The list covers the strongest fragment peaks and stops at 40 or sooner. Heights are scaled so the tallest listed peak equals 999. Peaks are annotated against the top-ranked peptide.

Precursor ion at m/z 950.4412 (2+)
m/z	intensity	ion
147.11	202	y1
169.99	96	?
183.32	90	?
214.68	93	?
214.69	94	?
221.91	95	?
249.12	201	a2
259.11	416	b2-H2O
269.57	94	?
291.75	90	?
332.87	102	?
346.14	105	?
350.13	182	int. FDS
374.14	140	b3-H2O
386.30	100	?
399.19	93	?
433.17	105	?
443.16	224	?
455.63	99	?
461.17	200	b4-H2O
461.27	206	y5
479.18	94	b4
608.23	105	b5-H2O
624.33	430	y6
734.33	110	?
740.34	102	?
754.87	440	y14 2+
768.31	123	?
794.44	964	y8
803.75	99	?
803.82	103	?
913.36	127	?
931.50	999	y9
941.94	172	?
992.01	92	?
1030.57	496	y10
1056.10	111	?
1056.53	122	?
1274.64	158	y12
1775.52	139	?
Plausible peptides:
* EFDSFDEVHGLYSGGIK (very strong, 99%)
Molecular formula: C86H122N20O29
Precursor mass error: -0.4 ppm
Explained intensity: 65%
Bonds covered: 9 of 16
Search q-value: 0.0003
Residues whose order the peaks leave open: E1-D3, D6-E7, G10-L11, S13-I16

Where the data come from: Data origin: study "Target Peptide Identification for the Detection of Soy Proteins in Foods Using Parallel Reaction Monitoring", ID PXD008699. Origin (species): Glycine max. Sample details: material: seed (soy ingredient); extract: Tris-HCl urea DTT PVPP buffer, tryptic digest. Digest: trypsin. Tandem mass spectra were obtained on Q Exactive by means of HCD fragmentation.